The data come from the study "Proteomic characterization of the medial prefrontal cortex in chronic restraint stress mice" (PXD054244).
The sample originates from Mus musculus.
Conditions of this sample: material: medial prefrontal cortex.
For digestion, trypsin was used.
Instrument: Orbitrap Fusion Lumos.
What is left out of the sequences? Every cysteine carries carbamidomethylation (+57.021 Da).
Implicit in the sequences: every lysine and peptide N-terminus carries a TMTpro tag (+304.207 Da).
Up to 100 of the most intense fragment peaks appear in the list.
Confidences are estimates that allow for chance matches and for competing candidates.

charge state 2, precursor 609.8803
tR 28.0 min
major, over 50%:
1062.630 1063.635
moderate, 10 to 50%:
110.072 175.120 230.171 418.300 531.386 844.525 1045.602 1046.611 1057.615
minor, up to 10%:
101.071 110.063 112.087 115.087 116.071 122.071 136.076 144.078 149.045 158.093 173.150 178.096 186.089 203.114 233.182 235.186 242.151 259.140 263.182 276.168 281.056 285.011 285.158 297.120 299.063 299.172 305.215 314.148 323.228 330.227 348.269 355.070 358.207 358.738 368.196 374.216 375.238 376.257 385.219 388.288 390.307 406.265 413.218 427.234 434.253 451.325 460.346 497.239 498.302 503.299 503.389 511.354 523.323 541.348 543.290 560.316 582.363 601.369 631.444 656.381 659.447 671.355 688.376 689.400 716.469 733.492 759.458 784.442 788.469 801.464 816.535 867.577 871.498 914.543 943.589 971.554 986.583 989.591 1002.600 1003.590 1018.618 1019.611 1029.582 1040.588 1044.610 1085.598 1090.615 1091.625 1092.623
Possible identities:
#1 LIQGQVTR (very strong, 99%)
Chemical formula: C47[13C]7H96N14[15N]2O15
Bonds covered: 7 of 7
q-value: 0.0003
Residues the ladder does not order: none
Matched peaks: 175.120 -> y1, 276.168 -> y2, 375.238 -> y3, 503.299 -> y4, 560.316 -> y5, 688.376 -> y6, 801.464 -> y7, 418.300 -> b1, 531.386 -> b2, 659.447 -> b3, 716.469 -> b4, 844.525 -> b5, 943.589 -> b6, 158.093 -> y1-NH3, 259.140 -> y2-NH3, 358.207 -> y3-NH3, 543.290 -> y5-NH3, 671.355 -> y6-NH3, 784.442 -> y7-NH3, 390.307 -> a1, 503.389 -> a2, 631.444 -> a3, 816.535 -> a5, 601.369 -> p-NH3++, 285.158 -> int. GQV, 299.172 -> int. IQG, 314.148 -> int. QGQ, 413.218 -> int. QGQV, 427.234 -> int. IQGQ, 101.071 -> immonium Q, 112.087 -> immonium R-NH3, 305.215 -> tag ion